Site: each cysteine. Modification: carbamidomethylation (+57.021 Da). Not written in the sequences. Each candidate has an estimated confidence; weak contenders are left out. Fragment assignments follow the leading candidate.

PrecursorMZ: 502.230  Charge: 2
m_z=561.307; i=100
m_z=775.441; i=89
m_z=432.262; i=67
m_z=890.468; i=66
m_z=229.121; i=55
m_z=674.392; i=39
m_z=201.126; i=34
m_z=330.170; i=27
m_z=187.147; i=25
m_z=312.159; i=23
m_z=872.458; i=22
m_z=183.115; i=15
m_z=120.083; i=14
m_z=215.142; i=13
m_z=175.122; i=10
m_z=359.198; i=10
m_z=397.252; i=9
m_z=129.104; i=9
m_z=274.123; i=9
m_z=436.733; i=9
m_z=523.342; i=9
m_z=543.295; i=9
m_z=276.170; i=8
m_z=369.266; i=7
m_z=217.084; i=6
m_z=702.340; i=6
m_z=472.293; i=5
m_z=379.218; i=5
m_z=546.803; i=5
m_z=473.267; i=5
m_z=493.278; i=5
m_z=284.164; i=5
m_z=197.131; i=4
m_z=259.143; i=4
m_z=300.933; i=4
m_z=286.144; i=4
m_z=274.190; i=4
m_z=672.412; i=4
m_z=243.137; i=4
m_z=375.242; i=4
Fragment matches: y3 = 359.198, y6 = 702.340, a2 = 274.123
Ranking:
- DWEDVPDK: 90%
Monoisotopic mass: 1002.4294 Da; Share of listed intensity explained: 3%; Bond coverage: 2 of 7; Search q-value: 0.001; Protein match: Fe-S cluster assembly protein SufB (sufB, A0AAW9K441); Location: 96-103; Taxon: Carnobacterium maltaromaticum

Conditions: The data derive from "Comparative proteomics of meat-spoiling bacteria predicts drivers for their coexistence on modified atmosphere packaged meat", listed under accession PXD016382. Experimental condition: material: bacterial cells; medium: meat simulation medium; time: exponential growth phase. The enzyme used for digestion was trypsin. Acquisition details: instrument Q Exactive HF-X, fragmentation HCD.